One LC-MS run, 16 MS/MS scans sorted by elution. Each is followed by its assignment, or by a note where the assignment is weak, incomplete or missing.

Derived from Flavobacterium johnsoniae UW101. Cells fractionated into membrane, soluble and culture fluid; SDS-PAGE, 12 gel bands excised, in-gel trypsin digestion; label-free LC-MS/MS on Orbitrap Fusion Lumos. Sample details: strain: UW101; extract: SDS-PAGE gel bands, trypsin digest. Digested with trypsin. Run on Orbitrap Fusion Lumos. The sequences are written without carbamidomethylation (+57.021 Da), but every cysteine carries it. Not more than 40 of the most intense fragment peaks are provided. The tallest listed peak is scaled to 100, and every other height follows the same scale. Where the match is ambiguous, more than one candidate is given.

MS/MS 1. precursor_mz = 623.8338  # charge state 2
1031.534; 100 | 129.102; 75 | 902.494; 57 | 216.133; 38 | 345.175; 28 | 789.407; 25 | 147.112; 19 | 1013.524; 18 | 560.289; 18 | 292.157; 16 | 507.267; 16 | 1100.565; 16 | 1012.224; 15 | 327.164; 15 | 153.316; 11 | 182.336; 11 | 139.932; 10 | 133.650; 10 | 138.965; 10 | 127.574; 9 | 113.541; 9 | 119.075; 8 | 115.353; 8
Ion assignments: y1-H2O 129.102, y1 147.112, b2 216.133, b3-H2O 327.164, b3 345.175, y8-H2O++ 507.267, y6 789.407, y7 902.494, y8-H2O 1013.524, y8 1031.534
ID: SKEIEDRIEK
Match confidence: 0.90
Formula: C52H91N15O20 | Error: -2.8 ppm | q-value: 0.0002 | Precursor neutral mass: 1245.653 Da

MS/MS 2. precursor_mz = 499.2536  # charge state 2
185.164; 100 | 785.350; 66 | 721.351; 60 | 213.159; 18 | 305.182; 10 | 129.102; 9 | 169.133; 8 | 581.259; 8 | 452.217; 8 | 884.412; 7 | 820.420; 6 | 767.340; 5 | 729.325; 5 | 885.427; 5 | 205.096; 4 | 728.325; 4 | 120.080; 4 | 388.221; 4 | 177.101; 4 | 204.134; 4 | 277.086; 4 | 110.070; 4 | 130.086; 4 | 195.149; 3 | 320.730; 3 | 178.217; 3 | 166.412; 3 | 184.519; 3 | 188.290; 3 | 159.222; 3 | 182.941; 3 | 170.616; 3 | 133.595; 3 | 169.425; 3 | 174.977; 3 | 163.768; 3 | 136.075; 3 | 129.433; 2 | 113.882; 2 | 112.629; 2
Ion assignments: imm. F 120.080, y1-H2O 129.102, y1-NH3 130.086, int(GF-CO) 177.101, a2 185.164, b2-H2O 195.149, y2 204.134, int(GF) 205.096, b2 213.159, int(EM[Oxidation]) 277.086, y3 305.182, y4-CH4SO 388.221, y4 452.217, y5 581.259, y7-CH4SO 721.351, y6 728.325, y7-H2O 767.340, y7 785.350, y8-CH4SO 820.420, y8 884.412
ID: LVGFEM[Oxidation]TGK
Match confidence: 0.99
Formula: C44H72N10O14S | Error: -2.4 ppm | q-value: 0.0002 | Precursor neutral mass: 996.493 Da

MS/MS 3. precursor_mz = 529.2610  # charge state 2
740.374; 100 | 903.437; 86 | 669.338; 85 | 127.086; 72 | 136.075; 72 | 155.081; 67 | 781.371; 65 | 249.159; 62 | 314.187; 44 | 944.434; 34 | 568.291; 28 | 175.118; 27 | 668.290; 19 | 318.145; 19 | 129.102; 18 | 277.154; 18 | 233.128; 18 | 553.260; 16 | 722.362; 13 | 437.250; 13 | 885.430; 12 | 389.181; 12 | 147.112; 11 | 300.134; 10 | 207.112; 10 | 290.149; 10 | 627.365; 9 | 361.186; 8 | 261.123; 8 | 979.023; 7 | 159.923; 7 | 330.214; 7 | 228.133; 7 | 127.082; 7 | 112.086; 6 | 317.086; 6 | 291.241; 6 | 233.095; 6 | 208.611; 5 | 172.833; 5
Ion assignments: imm. R-NH3 112.086, a2 127.086, imm. Y 136.075, b2 155.081, y1 175.118, int(TM) 233.095, int(PY-CO) 233.128, int(PY) 261.123, a3 290.149, b3-H2O 300.134, b3 318.145, a4 361.186, b4 389.181, y3 437.250, y4 568.291, y5 669.338, y6-H2O 722.362, y6 740.374, y7-H2O 885.430, y7 903.437
ID: GPYATMYVR
Match confidence: 0.99
Formula: C48H72N12O13S | Error: +1.1 ppm | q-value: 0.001 | Precursor neutral mass: 1056.507 Da

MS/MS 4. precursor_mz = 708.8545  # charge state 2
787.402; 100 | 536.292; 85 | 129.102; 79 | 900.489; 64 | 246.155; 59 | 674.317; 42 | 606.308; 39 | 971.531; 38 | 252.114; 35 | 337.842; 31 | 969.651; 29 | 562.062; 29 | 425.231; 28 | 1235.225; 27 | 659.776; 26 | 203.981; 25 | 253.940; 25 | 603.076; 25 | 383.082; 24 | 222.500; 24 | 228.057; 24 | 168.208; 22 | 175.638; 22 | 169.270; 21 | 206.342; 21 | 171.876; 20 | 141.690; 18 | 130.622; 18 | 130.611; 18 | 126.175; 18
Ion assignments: y2 246.155, y6 674.317, y7 787.402, y8 900.489, y9 971.531
ID: ESTQALLQNADAR
Match confidence: 0.90
Formula: C57H97N19O23 | Error: -4.2 ppm | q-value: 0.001 | Precursor neutral mass: 1415.694 Da

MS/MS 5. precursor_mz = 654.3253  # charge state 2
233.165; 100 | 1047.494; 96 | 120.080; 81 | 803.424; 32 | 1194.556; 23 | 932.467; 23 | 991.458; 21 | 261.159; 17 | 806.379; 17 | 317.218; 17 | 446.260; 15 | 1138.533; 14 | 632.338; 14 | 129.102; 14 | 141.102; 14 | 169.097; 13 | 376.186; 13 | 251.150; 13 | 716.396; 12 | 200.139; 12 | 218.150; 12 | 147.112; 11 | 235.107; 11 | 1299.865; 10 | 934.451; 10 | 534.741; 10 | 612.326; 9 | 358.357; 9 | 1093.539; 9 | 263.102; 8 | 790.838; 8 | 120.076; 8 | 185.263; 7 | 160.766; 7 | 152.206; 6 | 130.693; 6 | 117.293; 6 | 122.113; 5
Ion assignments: imm. F 120.080, y1-H2O 129.102, y1 147.112, y2-H2O 200.139, y2 218.150, a2 233.165, int(FD-CO) 235.107, b2 261.159, int(FD) 263.102, y3 317.218, b3 376.186, y4 446.260, y7 716.396, y8 803.424, y9 932.467, y10 1047.494, y11 1194.556
ID: LFDESNGVEVAK
Match confidence: 0.99
Formula: C57H90N14O21 | Error: -3.4 ppm | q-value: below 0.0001 | Precursor neutral mass: 1306.636 Da

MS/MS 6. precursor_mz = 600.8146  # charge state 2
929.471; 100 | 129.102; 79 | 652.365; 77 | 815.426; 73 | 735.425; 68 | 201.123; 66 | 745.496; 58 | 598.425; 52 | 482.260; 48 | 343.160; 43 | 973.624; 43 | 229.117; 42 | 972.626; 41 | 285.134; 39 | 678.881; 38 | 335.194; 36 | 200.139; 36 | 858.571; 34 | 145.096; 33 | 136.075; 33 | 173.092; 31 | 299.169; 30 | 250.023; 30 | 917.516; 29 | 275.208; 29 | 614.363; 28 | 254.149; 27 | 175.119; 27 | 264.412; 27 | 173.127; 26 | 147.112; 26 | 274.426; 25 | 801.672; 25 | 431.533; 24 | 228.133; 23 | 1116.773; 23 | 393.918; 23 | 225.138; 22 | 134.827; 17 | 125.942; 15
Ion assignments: y1-H2O 129.102, imm. Y 136.075, a2 145.096, y1 147.112, b2 173.092, b3-H2O 254.149, y3 335.194, y4 482.260, y6 652.365, y7 815.426, y8 929.471
ID: ATVNYGLFTSK
Match confidence: 0.99
Formula: C55H85N13O17 | Error: -3.3 ppm | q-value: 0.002 | Precursor neutral mass: 1199.615 Da

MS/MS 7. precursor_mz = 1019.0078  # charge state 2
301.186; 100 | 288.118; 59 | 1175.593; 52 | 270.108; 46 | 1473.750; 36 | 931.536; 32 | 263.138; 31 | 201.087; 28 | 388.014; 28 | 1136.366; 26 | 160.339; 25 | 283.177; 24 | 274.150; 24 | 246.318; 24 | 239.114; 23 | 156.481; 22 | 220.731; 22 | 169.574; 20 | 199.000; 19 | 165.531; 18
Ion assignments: b2 201.087, b3-H2O 270.108, y3-H2O 283.177, b3 288.118, y3 301.186, y11 1175.593, y14 1473.750
ID: AESLYNALDESVKNTTPGK
Match confidence: 0.90
Formula: C87H141N23O33 | Error: -2.5 ppm | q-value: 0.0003 | Precursor neutral mass: 2036.001 Da

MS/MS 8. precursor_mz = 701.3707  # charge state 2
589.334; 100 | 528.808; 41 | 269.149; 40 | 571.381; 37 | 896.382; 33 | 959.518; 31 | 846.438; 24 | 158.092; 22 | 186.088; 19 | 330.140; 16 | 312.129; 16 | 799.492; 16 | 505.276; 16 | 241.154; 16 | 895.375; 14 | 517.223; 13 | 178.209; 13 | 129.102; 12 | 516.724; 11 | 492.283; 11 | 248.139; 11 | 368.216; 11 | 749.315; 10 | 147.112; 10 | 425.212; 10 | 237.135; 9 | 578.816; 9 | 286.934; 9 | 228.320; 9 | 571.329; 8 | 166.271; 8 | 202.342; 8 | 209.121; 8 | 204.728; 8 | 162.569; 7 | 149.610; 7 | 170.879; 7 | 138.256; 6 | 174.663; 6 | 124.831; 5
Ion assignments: y1-H2O 129.102, y1 147.112, a2 158.092, b2 186.088, b4-H2O 312.129, b4 330.140, b5-H2O 425.212, y4 492.283, y5-H2O 571.329, y5 589.334, y7 846.438, y8 959.518
ID: NAGSIIEQPPTFK
Match confidence: 0.99
Formula: C63H100N16O20 | Error: -2.2 ppm | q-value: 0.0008 | Precursor neutral mass: 1400.727 Da

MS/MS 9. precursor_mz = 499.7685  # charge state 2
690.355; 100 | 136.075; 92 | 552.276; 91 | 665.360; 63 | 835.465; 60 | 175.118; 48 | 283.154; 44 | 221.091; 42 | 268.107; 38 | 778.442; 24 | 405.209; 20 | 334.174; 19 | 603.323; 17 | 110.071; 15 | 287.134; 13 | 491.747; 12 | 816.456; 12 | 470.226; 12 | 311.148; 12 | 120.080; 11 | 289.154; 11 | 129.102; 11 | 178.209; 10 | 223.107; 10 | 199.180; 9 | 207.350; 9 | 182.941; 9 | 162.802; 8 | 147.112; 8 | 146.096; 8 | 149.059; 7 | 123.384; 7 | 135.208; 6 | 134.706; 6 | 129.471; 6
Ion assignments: imm. F 120.080, imm. Y 136.075, y1 175.118, b2 221.091, y2-NH3 287.134, b3 334.174, y3 405.209, y4 552.276, y5 665.360, y6 778.442, y7 835.465
ID: YGLIFTER
Match confidence: 0.99
Formula: C47H71N11O13 | Error: -0.8 ppm | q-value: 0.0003 | Precursor neutral mass: 997.522 Da

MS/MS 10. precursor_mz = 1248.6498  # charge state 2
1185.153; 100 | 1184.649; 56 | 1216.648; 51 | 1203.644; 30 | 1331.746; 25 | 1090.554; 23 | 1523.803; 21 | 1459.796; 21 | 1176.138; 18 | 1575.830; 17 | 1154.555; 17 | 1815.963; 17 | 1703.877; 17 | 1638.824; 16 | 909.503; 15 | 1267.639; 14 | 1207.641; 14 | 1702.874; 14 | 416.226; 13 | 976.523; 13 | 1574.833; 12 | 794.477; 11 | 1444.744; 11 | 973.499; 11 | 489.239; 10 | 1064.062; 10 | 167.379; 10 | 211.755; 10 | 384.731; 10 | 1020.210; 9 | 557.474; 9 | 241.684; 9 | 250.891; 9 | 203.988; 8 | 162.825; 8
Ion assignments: y4-CH4SO 416.226, b7-CH4SO 794.477, b8-CH4SO 909.503, b8 973.499, y9-CH4SO 976.523, y10-CH4SO 1090.554, y10 1154.555, y11-CH4SO 1203.644, prec-CH4SO++ 1216.648, y11 1267.639, y12-CH4SO 1331.746, y13-CH4SO 1459.796, y13 1523.803, y14-CH4SO 1574.833, y14-CH4SO 13C 1575.830, y14 1638.824, y15-CH4SO 1702.874, y15-CH4SO 13C 1703.877, y16-CH4SO 1815.963
ID: KIM[Oxidation]DILQDQKINSFNLVTGM[Oxidation]R
Match confidence: 0.60
Precursor neutral mass: 2495.285 Da

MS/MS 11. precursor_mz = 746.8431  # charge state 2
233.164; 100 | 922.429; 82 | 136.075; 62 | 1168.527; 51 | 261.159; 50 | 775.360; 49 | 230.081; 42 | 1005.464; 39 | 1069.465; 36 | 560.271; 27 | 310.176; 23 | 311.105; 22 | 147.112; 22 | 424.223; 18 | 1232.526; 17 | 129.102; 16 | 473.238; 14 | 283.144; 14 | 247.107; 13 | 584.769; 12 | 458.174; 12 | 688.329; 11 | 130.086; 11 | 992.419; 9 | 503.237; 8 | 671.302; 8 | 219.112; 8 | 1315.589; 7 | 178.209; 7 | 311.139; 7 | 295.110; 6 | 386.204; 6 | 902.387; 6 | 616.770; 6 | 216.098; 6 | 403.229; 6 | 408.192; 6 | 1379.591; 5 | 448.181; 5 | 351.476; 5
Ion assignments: y1-H2O 129.102, y1-NH3 130.086, imm. Y 136.075, y1 147.112, int(SQ) 216.098, a2 233.164, b2 261.159, int(FY-CO) 283.144, int(M[Oxidation]F) 295.110, y2 310.176, int(YM[Oxidation]) 311.105, int(FY) 311.139, b3 424.223, int(FYM[Oxidation]) 458.174, y3 473.238, y4 560.271, y9-CH4SO++ 584.769, y9++ 616.770, y5-NH3 671.302, y5 688.329, y6 775.360, y7 922.429, y8-CH4SO 1005.464, y8 1069.465, y9-CH4SO 1168.527, y9 1232.526, y10-CH4SO 1315.589, y10 1379.591
ID: LFYM[Oxidation]FSQSYYK
Match confidence: 0.99
Formula: C73H97N13O19S | Error: -1.9 ppm | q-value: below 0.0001 | Precursor neutral mass: 1491.672 Da

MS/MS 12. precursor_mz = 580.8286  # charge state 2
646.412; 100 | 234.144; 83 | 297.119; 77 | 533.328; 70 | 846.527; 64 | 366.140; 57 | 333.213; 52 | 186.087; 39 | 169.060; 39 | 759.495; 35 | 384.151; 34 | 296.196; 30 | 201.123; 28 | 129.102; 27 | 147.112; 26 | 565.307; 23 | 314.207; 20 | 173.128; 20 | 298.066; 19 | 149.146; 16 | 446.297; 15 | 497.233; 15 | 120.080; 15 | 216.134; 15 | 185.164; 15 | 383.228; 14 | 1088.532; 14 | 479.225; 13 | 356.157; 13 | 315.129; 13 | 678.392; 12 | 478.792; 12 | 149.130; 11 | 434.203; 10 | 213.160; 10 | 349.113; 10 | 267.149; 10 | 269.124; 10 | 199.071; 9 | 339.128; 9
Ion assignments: y1-H2O 129.102, y1 147.112, b2-H2O 169.060, int(SL-CO) 173.128, int(IV-CO) 185.164, int(GQ) 186.087, int(SL) 201.123, int(IV) 213.160, y2-H2O 216.134, y2 234.144, int(SLL-H2O) 296.196, b3-H2O 297.119, int(SLL) 314.207, b3 315.129, y3 333.213, b4-H2O 384.151, y4 446.297, y9-H2O++ 478.792, b5-H2O 497.233, y5 533.328, y6 646.412, y7 759.495, y8 846.527
ID: EGQSLLSIVSK
Match confidence: 0.99
Formula: C50H89N13O18 | Error: -1.9 ppm | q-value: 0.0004 | Precursor neutral mass: 1159.643 Da

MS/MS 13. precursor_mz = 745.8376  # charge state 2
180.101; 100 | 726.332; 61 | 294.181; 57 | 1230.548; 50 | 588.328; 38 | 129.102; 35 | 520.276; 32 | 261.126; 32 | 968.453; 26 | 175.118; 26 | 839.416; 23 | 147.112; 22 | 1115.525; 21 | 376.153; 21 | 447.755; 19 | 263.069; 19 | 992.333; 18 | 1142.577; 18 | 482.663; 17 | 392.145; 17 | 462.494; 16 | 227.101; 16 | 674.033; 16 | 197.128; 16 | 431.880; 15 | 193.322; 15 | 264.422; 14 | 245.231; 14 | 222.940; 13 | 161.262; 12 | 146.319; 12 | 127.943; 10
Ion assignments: y1-H2O 129.102, y1 147.112, b2-CH4SO 197.128, b2 261.126, y2 294.181, b3 376.153, int(DFE) 392.145, y6 726.332, y7 839.416, y8 968.453, y9 1115.525, y10 1230.548
ID: LM[Oxidation]DFEISETDFK
Match confidence: 0.99
Formula: C66H99N13O24S | Error: -2.7 ppm | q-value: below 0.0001 | Precursor neutral mass: 1489.661 Da

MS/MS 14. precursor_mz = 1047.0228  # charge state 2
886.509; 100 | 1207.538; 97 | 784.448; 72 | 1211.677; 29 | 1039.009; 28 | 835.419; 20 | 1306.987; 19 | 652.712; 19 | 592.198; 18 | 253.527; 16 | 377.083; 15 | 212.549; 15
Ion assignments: y15++ 784.448, y9 886.509, b10 1207.538, y12 1211.677
ID: SYCDIRSPIDGVIGLSNAR
Match confidence: 0.60
Precursor neutral mass: 2092.031 Da

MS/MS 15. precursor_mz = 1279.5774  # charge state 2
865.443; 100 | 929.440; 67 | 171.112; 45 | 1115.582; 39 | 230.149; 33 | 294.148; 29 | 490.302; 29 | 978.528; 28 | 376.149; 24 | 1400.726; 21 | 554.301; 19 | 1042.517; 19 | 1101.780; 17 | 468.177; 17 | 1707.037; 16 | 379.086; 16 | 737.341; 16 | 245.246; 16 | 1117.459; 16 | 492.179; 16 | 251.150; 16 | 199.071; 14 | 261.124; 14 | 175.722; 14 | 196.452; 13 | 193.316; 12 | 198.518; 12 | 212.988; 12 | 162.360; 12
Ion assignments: b2 171.112, y2-CH4SO 230.149, y2 294.148, int(PYD) 376.149, y4-CH4SO 490.302, y4 554.301, y7-CH4SO 865.443, y7 929.440, y8-CH4SO 978.528, y8 1042.517, y9-CH4SO 1115.582, y11-CH4SO 1400.726
ID: AVESTDGM[Oxidation]TADWVHLPYDFLM[Oxidation]K
Match confidence: 0.60
Precursor neutral mass: 2557.140 Da

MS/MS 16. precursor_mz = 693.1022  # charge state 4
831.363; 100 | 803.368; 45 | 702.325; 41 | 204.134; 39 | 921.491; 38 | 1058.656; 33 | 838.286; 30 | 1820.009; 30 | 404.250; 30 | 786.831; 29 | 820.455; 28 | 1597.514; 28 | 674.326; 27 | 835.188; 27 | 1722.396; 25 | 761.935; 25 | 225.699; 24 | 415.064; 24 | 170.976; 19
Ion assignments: y2 204.134, y4 404.250, a6 674.326, b6 702.325, y14++ 761.935, a7 803.368, b7 831.363, y17++ 921.491
ID: MGVREEEPGFDFNGFLKEVIASIGK
Match confidence: 0.90
Formula: C125H193N31O38S | Error: -1.7 ppm | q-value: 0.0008 | Precursor neutral mass: 2768.380 Da